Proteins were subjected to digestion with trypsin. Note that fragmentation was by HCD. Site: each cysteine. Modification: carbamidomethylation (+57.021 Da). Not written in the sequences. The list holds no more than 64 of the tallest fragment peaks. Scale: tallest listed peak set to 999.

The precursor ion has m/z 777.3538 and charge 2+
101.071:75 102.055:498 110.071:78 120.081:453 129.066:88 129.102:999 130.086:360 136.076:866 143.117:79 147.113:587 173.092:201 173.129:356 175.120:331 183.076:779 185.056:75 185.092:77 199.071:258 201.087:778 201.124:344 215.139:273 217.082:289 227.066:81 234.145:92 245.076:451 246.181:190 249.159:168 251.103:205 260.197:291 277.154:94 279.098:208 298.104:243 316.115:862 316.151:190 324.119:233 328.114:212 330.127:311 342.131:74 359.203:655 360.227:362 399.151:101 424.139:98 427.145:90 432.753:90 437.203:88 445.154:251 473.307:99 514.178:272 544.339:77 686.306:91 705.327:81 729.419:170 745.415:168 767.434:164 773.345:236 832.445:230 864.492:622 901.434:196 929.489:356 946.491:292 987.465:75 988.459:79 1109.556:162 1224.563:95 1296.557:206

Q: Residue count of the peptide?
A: 14 residues long.

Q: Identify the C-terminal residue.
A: Lysine, i.e. K.

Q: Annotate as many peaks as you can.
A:
102.055 a(1)+
129.102 y(1)-H2O+
130.086 y(1)-NH3+
136.076 immonium Y
147.113 y(1)+
173.092 a(2)+
183.076 b(2)-H2O+
201.087 b(2)+
246.181 y(2)+
298.104 int(AED-H2O)
316.115 int(AED)
330.127 b(3)+
360.227 y(3)+
427.145 b(4)-H2O+
445.154 b(4)+
473.307 y(4)+
544.339 y(5)+
745.415 y(7)+
832.445 y(8)+
946.491 y(9)+
1109.556 y(10)+
1224.563 y(11)+

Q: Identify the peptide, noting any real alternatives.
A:
1. [+42.0106]-SAEDYNSSNALNVK | 0.99